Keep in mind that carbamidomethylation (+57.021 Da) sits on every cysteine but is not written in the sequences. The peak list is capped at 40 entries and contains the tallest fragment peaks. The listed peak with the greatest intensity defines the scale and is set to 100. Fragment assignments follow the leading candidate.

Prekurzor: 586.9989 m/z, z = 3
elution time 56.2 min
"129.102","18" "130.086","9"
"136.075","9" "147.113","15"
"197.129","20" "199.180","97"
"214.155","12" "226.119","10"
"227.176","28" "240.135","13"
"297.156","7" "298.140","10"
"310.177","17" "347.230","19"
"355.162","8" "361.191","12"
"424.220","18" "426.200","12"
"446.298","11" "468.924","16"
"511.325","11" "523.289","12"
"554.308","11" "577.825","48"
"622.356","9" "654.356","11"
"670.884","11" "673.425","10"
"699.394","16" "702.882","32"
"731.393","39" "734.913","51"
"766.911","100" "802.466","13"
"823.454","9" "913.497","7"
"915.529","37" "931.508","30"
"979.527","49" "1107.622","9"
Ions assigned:
* 129.102 = y1-H2O
* 130.086 = y1-NH3
* 136.075 = imm Y
* 147.113 = y1
* 199.180 = a2
* 226.119 = int AGP
* 227.176 = b2
* 297.156 = int AGPA
* 298.140 = int PAE
* 310.177 = y2
* 355.162 = int GPAE
* 424.220 = y3
* 523.289 = y4
* 622.356 = y5
* 654.356 = y11^2+
* 670.884 = y12-CH4SO^2+
* 699.394 = y13-CH4SO^2+
* 702.882 = y12^2+
* 731.393 = y13^2+
* 734.913 = y14-CH4SO^2+
* 766.911 = y14^2+
* 823.454 = y15^2+
* 915.529 = y8-CH4SO
* 979.527 = y8
* 1107.622 = y9
Call: IIAGPAEKPM(ox)IVVNYK, 99%
Mods: oxidation on M10 | Error: -0.1 ppm | Intensity explained: 72% | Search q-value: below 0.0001 | Precursor neutral mass: 1757.975 Da | Residues whose order the peaks leave open: A6-E7, P9-I11

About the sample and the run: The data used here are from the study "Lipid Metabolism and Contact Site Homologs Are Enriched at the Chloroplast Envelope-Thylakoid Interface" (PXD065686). The sample originates from Lathyrus oleraceus. Pea chloroplasts were lysed, and membranes were separated on discontinuous then continuous sucrose gradients. Fractions were TCA-precipitated, gel-loaded and digested in-gel with trypsin. Peptides were run by nano-LC-MS/MS on a CSH C18 column with an Orbitrap Eclipse and searched with Mascot. The sample: material: chloroplast membrane fraction; extract: sucrose gradient membrane fraction, in-gel tryptic digest. The proteins underwent trypsin digestion. Data acquired on Orbitrap Eclipse.